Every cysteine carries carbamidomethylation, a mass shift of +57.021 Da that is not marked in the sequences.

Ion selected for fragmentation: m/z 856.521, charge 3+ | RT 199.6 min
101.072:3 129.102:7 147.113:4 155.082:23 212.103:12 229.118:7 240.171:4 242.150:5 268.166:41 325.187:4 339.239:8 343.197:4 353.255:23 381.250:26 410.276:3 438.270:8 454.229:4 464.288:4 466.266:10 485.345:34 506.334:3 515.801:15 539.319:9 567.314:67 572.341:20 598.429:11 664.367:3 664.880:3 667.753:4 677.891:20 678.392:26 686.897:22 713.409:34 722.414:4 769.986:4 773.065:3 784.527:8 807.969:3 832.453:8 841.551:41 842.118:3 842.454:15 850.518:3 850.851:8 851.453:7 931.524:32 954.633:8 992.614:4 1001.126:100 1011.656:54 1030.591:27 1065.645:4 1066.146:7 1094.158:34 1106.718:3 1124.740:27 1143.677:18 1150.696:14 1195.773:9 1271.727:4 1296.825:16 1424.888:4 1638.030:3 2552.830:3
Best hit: PGLLGEPPAVVLQTALGIGSVLPLKK
P(correct): 99%
Formula: C120H207N29O32; Calculated mass: 2566.5462 Da; Intensity explained: 76%; Backbone bonds with an ion: 20 of 25; From protein: Ribonucleoprotein PTB-binding 2 (RAVER2, Q9HCJ3); Residues: 434-459
Labelled peaks:
y20 2+: 1001.126
b6: 567.314
y10: 1011.656
y8: 841.551
b3: 268.166
y22 2+: 1094.158
y4: 485.345
b10: 931.524
y11: 1124.740
b11: 1030.591
b4: 381.250
a4: 353.255
b2: 155.082
b12: 1143.677
y13: 1296.825
y23 2+: 1150.696
y5: 598.429
y12: 1195.773
a6: 539.319
int(PLK): 339.239
b9: 832.453
y9: 954.633
precursor-NH3 3+: 850.851
y7: 784.527
b5: 438.270
y1-H2O: 129.102
y21 2+ M+1: 1066.146
int(LQ): 242.150
y20-NH3 2+: 992.614
int(LQT-H2O): 325.187
y1: 147.113
int(LQT): 343.197
y21 2+: 1065.645
int(PPAVV): 464.288
b13: 1271.727
a3: 240.171
y14: 1424.888
b7: 664.367
precursor-H2O 3+: 850.518
imm(Q): 101.072
a5: 410.276
y10 2+: 506.334

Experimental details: Sample source (organism): Homo sapiens. Experimental condition: material: cells; strain: 143B.TK- and its rho0 derivative (mixed); method: SILAC labelling, Q Exactive; silac mix: rho0 cells versus parental 143B.TK- cells. The protein sample was treated with trypsin for digestion. Fragmentation mode: HCD.